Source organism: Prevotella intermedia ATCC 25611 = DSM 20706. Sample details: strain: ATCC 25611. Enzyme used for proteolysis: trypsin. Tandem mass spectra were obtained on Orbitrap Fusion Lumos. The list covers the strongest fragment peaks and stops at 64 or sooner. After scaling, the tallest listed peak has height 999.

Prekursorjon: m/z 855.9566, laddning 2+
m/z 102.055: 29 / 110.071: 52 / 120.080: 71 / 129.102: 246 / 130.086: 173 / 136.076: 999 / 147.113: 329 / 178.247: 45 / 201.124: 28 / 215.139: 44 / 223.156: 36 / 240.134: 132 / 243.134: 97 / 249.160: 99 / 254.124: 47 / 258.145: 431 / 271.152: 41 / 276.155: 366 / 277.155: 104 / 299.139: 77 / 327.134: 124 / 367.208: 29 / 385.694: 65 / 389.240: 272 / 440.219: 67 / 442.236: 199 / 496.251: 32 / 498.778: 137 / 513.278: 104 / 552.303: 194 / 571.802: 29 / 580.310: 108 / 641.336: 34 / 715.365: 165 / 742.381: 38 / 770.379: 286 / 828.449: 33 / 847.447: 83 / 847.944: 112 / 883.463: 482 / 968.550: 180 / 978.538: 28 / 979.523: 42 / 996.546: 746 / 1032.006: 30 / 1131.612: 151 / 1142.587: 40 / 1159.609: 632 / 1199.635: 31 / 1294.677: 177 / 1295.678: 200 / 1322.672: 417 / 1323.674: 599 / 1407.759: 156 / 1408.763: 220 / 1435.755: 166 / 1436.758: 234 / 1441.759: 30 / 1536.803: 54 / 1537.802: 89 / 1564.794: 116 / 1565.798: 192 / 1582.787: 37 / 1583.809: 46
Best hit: NRLEQELIYYIEK
Probability: 99%
Lower-ranked matches: nothing close
PTMs: none
Chemical formula: C78H123N19O24
Calculated monoisotopic mass: 1709.8988 Da
Error: -0.1 ppm
Share of listed intensity explained: 95%
Backbone bonds with an ion: 10 of 12
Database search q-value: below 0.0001
Ion assignments:
147.113: y1
276.155: y2
389.240: y3
552.303: y4
715.365: y5
828.449: y6
271.152: b2
513.278: b4
641.336: b5
770.379: b6
385.694: b6++
883.463: b7
442.236: b7++
996.546: b8
498.778: b8++
1159.609: b9
580.310: b9++
1322.672: b10
1435.755: b11
1564.794: b12
129.102: y1-H2O
130.086: y1-NH3
258.145: y2-H2O
254.124: b2-NH3
367.208: b3-NH3
496.251: b4-NH3
978.538: b8-H2O
979.523: b8-NH3
1142.587: b9-NH3
742.381: a6
968.550: a8
1131.612: a9
1294.677: a10
1407.759: a11
1536.803: a12
847.447: prec-NH3++
215.139: internal LE-CO
243.134: internal LE
249.160: internal IY-CO
277.155: internal IY
299.139: internal YY-CO
327.134: internal YY
440.219: internal IYY
102.055: imm(E)
136.076: imm(Y)
847.944: prec-NH3++ 13C
1295.678: a10 13C
1323.674: b10 13C
1408.763: a11 13C
1436.758: b11 13C
1537.802: a12 13C
1565.798: b12 13C